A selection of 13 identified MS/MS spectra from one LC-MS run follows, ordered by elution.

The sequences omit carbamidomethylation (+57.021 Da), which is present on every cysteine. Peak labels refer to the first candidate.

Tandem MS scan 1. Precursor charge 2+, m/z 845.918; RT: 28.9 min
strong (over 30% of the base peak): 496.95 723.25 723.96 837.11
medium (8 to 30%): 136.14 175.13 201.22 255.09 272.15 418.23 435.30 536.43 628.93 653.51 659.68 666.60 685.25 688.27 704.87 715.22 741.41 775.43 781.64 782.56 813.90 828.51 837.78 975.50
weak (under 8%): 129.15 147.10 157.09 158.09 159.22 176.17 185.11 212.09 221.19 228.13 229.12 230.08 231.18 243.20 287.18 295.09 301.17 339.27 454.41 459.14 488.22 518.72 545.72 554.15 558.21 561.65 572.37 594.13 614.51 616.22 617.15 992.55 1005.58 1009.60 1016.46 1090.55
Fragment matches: y1 (175.13), y2 (272.15), y3 (435.30), y4 (536.43), y7 (992.55), y7++ (496.95), y13++ (781.64), b2 (229.12), b11++ (628.93), y1-H2O (157.09), y2-NH3 (255.09), y3-NH3 (418.23), y7-NH3 (975.50), y8-NH3 (1090.55), b4-H2O (339.27), b5-NH3 (454.41), a2 (201.22), precursor-H2O++ (837.11), precursor-NH3++ (837.78), imm Y (136.14)
Likeliest peptide: EVGANIDRYHTYPR (near certain, 99%)
Mods: none | Chemical formula: C74H111N23O23 | Neutral mass: 1689.821 Da | Stretches of unproven order: G3-D7, R8-H10

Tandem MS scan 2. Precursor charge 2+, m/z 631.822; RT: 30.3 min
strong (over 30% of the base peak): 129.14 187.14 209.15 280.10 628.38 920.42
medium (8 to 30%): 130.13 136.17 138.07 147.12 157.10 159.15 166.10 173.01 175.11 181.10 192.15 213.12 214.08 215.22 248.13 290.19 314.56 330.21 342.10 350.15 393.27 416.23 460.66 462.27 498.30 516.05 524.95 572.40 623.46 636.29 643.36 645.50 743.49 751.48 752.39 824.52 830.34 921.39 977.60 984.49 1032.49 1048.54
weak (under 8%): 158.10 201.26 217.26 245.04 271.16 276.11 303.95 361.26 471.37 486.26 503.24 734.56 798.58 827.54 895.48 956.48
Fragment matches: y1 (175.11), y2 (290.19), y6 (752.39), y8 (920.42), y9 (1048.54), y9++ (524.95), b2 (215.22), y1-H2O (157.10), b9-NH3 (956.48), a2 (187.14), y8 isotope (921.39)
Likeliest peptide: TLKPAEFADDR (near certain, 99%)
Mods: none | Chemical formula: C55H87N15O19 | Neutral mass: 1261.629 Da | Stretches of unproven order: T1-L2, P4-A5, E6-D9

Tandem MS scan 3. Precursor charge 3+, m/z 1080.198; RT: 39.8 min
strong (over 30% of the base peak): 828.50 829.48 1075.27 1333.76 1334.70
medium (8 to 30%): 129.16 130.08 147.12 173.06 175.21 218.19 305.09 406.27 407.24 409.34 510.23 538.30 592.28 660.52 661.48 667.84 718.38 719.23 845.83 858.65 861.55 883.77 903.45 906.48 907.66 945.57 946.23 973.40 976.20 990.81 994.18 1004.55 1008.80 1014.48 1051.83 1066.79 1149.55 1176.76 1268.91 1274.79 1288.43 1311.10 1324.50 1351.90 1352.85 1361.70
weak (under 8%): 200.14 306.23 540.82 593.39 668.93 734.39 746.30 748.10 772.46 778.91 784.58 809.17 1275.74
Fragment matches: y1 (147.12), y2 (218.19), y3 (305.09), y4 (406.27), y6 (592.28), y10 (1004.55), b4 (409.34), b5 (538.30), b13++ (718.38), b23++ (1324.50), y1-H2O (129.16), y2-H2O (200.14), a2 (173.06), y4 isotope (407.24), y6 isotope (593.39)
Likeliest peptide: TVAHEGPVYERPVERPECQDALIADTSAK (very likely, 90%)
Mods: only the fixed ones | Chemical formula: C138H220N40O48S | Neutral mass: 3237.572 Da | Stretches of unproven order: T1-H4, G6-V13, E14-Q19, D20-I23, A24-D25

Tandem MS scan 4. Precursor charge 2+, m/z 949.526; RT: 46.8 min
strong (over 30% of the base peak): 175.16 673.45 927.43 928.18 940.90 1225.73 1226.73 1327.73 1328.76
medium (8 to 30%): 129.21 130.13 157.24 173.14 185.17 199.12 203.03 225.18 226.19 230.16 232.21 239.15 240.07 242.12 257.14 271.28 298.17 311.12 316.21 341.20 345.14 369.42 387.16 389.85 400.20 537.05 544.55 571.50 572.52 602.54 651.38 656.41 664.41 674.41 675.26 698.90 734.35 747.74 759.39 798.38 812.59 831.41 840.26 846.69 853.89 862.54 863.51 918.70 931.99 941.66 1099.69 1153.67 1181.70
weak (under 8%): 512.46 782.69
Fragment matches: y6 (602.54), y7 (673.45), y14 (1327.73), y14++ (664.41), b2 (203.03), b3 (316.21), b5 (571.50), b8 (782.69), b12 (1225.73), b18++ (862.54), y1-H2O (157.24), y7-NH3 (656.41), b2-H2O (185.17), b3-H2O (298.17), b6-NH3 (651.38), y1 or a2 (175.16), y3 or a4 (387.16), precursor-H2O++ (940.90), y7 isotope (674.41), b12 isotope (1226.73), y14 isotope (1328.76)
Likeliest peptide: TTIVRPGGLTNDAGTGLVR (near certain, 99%)
Mods: none | Chemical formula: C80H140N26O27 | Neutral mass: 1897.037 Da | Stretches of unproven order: V4-R5, P6-G8, L9-D12, G14-V18

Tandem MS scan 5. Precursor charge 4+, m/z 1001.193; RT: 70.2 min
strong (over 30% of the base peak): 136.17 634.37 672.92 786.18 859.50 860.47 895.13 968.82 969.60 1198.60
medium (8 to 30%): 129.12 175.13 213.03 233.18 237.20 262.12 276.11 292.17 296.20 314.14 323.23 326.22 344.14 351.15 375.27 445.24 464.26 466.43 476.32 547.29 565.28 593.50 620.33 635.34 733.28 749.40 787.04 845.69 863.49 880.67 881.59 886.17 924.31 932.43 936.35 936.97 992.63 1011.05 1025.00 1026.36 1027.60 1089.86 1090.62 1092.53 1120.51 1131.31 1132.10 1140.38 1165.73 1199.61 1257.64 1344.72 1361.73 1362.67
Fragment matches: y1 (175.13), y2 (276.11), y3 (375.27), y4 (476.32), y5 (547.29), y6 (634.37), y7 (749.40), y8 (863.49), y9 (1026.36), y11 (1198.60), y12 (1361.73), b2 (262.12), b8 (932.43), b10 (1120.51), b11 (1257.64), b12++ (672.92), b14++ (786.18), b15++ (859.50), b16++ (895.13), b17++ (968.82), a10 (1092.53), b18++ or y18-H2O++ (1025.00), imm Y (136.17), y6 isotope (635.34), y11 isotope (1199.61), y12 isotope (1362.67)
Likeliest peptide: NFRNEGVDSTHSPEFAM(+15.99)LETYQAYGDYNDSATVTR (near certain, 99%)
Mods: oxidation on M17 | Chemical formula: C171H249N47O63S | Neutral mass: 4000.743 Da | Stretches of unproven order: N1-F2, R3-D8, S9-T10, P13-E14, L18-A23, G25-D26

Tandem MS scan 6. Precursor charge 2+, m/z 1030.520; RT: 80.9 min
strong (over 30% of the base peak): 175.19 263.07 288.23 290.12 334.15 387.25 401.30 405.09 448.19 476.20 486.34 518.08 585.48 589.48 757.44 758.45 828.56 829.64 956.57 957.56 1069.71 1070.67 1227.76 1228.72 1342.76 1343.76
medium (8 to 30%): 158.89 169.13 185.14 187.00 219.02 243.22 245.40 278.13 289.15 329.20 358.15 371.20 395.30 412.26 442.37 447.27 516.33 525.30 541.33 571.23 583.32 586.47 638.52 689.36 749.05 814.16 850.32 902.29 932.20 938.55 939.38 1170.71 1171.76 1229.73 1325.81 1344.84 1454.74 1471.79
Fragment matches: y1 (175.19), y2 (288.23), y3 (387.25), y4 (486.34), y5 (585.48), y7 (757.44), y8 (828.56), y9 (956.57), y10 (1069.71), y11 (1170.71), y12 (1227.76), y13 (1342.76), y14 (1471.79), b3 (290.12), b4 (405.09), b5 (476.20), b6 (589.48), y9-H2O (938.55), y13-NH3 (1325.81), y14-NH3 (1454.74), b6-H2O (571.23), a5 (448.19), y5 isotope (586.47), y7 isotope (758.45), y8 isotope (829.64), y9 isotope (957.56), y10 isotope (1070.67), y11 isotope (1171.76), y13 isotope (1343.76)
Likeliest peptide: AAM(+15.99)DALEDGTIQAGDVVVIR (near certain, 99%)
Mods: oxidation on M3 | Chemical formula: C86H146N24O32S | Neutral mass: 2059.025 Da | Stretches of unproven order: A1-M3, G14-D15

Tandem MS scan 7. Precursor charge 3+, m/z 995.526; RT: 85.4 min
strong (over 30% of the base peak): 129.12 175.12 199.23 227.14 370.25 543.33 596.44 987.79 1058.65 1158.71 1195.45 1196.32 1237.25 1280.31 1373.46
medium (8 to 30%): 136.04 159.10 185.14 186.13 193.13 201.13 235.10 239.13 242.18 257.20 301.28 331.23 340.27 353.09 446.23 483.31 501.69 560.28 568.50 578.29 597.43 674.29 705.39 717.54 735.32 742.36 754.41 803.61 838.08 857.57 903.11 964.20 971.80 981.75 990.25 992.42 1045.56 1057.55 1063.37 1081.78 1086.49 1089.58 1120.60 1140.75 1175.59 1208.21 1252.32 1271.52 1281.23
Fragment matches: y1 (175.12), y4 (446.23), y5 (543.33), y7 (742.36), y11 (1271.52), y16++ (903.11), y21++ (1195.45), b2 (227.14), b5 (483.31), b5++ (242.18), b6 (596.44), a2 (199.23), y8 or b16++ (857.57), imm W (159.10), b6 isotope (597.43)
Likeliest peptide: LLAGKLPEGWDADLPHWDLDAKPVATR (very likely, 90%)
Mods: none | Chemical formula: C137H210N36O39 | Neutral mass: 2983.556 Da | Stretches of unproven order: A3-K5, P7-D11, A12-H16, W17-D20, A21-K22, V24-T26

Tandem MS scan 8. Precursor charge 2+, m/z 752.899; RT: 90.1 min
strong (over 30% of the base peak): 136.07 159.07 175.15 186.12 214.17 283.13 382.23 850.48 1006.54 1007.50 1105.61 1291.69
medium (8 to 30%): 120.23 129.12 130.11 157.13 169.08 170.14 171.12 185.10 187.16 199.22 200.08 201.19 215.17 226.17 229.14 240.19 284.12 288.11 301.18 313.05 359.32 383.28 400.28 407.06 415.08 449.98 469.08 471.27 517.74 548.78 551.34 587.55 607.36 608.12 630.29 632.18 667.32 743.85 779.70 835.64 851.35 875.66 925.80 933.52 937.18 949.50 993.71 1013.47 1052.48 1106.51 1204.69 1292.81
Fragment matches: y1 (175.15), y5 (607.36), y7 (850.48), y8 (949.50), y9 (1006.54), y10 (1105.61), y11 (1204.69), y12 (1291.69), b2 (214.17), b3 (301.18), b4 (400.28), y1-H2O (157.13), b3-H2O (283.13), b4-H2O (382.23), a2 (186.12), a5 (471.27), precursor-H2O++ (743.85), imm F (120.23), imm W (159.07), y7 isotope (851.35), y9 isotope (1007.50), y10 isotope (1106.51), y12 isotope (1292.81)
Likeliest peptide: NVSVVGVGWGEFVR (near certain, 99%)
Mods: none | Chemical formula: C69H105N19O19 | Neutral mass: 1503.783 Da | Stretches of unproven order: N1-V2, G8-W9, G10-V13

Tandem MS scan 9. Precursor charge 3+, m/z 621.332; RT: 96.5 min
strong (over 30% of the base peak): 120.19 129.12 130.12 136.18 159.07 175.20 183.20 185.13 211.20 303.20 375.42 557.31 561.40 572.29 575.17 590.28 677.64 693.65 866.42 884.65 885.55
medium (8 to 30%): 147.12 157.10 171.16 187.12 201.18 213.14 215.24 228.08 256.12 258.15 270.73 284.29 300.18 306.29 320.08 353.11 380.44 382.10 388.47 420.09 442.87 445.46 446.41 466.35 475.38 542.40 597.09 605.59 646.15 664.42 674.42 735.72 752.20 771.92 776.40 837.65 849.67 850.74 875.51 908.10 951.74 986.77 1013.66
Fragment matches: y1 (175.20), y2 (303.20), y5 (590.28), y6 (776.40), b2 (211.20), y1-H2O (157.10), b3-H2O (306.29), a2 (183.20), imm W (159.07)
Likeliest peptide: LPLPPGTLPTVWGDDQR (very likely, 90%)
Mods: none | Chemical formula: C85H132N22O25 | Neutral mass: 1860.974 Da | Stretches of unproven order: L1-P2, L3-V11, G13-D15

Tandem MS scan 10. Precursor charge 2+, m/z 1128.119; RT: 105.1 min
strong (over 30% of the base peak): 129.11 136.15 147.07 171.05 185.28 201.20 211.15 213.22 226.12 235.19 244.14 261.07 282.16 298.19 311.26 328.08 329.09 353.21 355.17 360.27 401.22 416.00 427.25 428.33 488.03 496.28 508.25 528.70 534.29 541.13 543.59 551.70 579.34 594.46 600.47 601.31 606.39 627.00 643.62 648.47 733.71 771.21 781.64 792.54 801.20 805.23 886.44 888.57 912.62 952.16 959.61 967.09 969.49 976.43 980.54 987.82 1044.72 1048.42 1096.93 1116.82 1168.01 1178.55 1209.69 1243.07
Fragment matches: y1 (147.07), y5 (579.34), y8 (888.57), y10 (1044.72), b2 (201.20), b4 (428.33), b3-H2O (311.26)
Likeliest peptide: SLQVLAEQLSAAGVPVLM(+15.99)ADVK (very likely, 90%)
Mods: oxidation on M18 | Chemical formula: C99H171N25O32S | Neutral mass: 2254.223 Da | Stretches of unproven order: S1-L2, Q3-V4, L5-A12, G13-V14, P15-L17, M18-V21

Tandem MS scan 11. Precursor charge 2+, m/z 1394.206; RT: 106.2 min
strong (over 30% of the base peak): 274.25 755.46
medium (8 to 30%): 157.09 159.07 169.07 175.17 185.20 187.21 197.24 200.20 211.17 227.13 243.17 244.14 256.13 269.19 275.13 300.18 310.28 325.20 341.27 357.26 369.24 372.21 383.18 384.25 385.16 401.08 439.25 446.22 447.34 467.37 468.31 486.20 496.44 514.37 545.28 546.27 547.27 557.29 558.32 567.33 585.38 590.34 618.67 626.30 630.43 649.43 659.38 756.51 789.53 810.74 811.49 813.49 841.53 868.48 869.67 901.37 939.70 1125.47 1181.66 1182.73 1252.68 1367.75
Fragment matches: y1 (175.17), y2 (274.25), y4 (446.22), y5 (545.28), y7 (755.46), y8 (868.48), y9 (939.70), y12 (1181.66), y13 (1252.68), y14 (1367.75), b2 (243.17), b3 (300.18), b4 (401.08), b5 (514.37), y1-H2O (157.09), y2-H2O (256.13), y3-NH3 (372.21), b4-H2O (383.18), b6-H2O (659.38), a5 (486.20), a6 (649.43), y4 isotope (447.34), y7 isotope (756.51), y8 isotope (869.67)
Likeliest peptide: LEGTIYTAAEEIEDAGGQALPIVGDVR (near certain, 99%)
Mods: none | Chemical formula: C121H195N31O44 | Neutral mass: 2786.397 Da | Stretches of unproven order: L1-E2, Y6-E13, G16-Q18, P21-I22, G24-D25

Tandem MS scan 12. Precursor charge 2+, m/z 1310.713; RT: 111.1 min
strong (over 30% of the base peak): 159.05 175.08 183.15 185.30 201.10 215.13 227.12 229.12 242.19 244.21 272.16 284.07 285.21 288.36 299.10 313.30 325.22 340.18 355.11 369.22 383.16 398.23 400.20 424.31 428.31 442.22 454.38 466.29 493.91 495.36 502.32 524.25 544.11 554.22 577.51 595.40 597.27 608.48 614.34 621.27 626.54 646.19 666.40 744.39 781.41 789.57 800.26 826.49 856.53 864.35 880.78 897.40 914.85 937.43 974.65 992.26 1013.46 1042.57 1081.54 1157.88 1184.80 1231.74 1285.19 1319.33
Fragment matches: y1 (175.08), y4 (400.20), y6 (614.34), y8 (856.53), b3 (272.16), a3 (244.21)
Likeliest peptide: VATLAGLPASVLDEVAEQLELTPGAR (very likely, 90%)
Mods: none | Chemical formula: C115H194N30O39 | Neutral mass: 2619.411 Da | Stretches of unproven order: V1-T3, L4-Q18, L19-E20, L21-T22, P23-A25

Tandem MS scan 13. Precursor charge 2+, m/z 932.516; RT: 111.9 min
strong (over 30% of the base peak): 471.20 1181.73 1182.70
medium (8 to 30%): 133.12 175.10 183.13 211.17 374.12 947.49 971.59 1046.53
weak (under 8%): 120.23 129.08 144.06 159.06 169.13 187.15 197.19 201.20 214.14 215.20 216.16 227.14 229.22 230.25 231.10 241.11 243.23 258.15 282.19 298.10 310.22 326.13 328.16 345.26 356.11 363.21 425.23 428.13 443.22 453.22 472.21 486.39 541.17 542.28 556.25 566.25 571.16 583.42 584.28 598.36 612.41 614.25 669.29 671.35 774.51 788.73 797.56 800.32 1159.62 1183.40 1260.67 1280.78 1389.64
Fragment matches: y1 (175.10), y9 (971.59), y9++ (486.39), y11 (1181.73), y12 (1280.78), b1 (144.06), b3 (374.12), b4 (471.20), b5 (584.28), b2-H2O (241.11), b3-H2O (356.11), b4-H2O (453.22), b5-H2O (566.25), a2 (231.10), a4 (443.22), a5 (556.25), b4 isotope (472.21), y11 isotope (1182.70)
Likeliest peptide: (+42.01)-TDDPLVPLPAATVMLIR (very likely, 90%)
Mods: acetylation on the N-terminus | Chemical formula: C84H142N20O25S | Neutral mass: 1863.017 Da | Stretches of unproven order: P7-L8, P9-I16

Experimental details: Species of origin: Mycolicibacterium smegmatis. Sample conditions: material: whole cells; medium: Middlebrook 7H9; time: mid-exponential phase (OD600 0.8); genotype: wild type. The peptides result from digestion with trypsin. Source instrument: Orbitrap Fusion. Fragment m/z values are accurate only to about 0.5.